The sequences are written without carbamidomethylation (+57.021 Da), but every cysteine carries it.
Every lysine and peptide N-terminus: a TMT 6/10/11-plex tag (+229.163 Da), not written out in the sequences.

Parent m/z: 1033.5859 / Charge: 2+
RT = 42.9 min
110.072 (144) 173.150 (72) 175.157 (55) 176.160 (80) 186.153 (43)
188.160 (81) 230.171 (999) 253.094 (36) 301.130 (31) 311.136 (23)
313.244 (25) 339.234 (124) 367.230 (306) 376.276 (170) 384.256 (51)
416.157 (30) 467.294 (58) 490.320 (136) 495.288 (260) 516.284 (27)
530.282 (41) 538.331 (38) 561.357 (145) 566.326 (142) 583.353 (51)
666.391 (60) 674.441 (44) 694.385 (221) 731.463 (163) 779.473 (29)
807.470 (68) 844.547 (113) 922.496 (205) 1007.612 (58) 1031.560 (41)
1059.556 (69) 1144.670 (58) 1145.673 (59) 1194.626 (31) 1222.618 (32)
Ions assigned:
y1+: 376.276
y2+: 490.320
y3+: 561.357
y4+: 674.441
y5+: 731.463
y6+: 844.547
y7+: 1007.612
y8+: 1144.670
b1+: 367.230
b2+: 495.288
b3+: 566.326
b4+: 694.385
b5+: 807.470
b6+: 922.496
b7+: 1059.556
b7++: 530.282
b8+: 1222.618
a1+: 339.234
a2+: 467.294
a3+: 538.331
a4+: 666.391
a5+: 779.473
a7+: 1031.560
a8+: 1194.626
internal DH: 253.094
internal HY: 301.130
internal DHY: 416.157
imm. H: 110.072
cleaved tag: 230.171
y8+ M+1: 1145.673
Interpretation: HQAQIDHYLGLANK
Est. probability: 99%
Runners-up: none
Mods: only the fixed ones
Molecular formula: C87[13C]8H150N24[15N]2O25
Calculated monoisotopic mass: 2065.1475 Da
Mass error: +4.7 ppm
Explained intensity: 89%
Source protein: Reticulon-4 (Rtn4, Q99P72)
Observed mass: 2065.157 Da
Order taken from the database: none

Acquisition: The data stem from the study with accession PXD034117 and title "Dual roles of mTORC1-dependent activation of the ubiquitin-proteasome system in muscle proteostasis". The specimen is from Mus musculus. Sample conditions: material: skeletal muscle. Protease: trypsin. Measured on Q Exactive HF.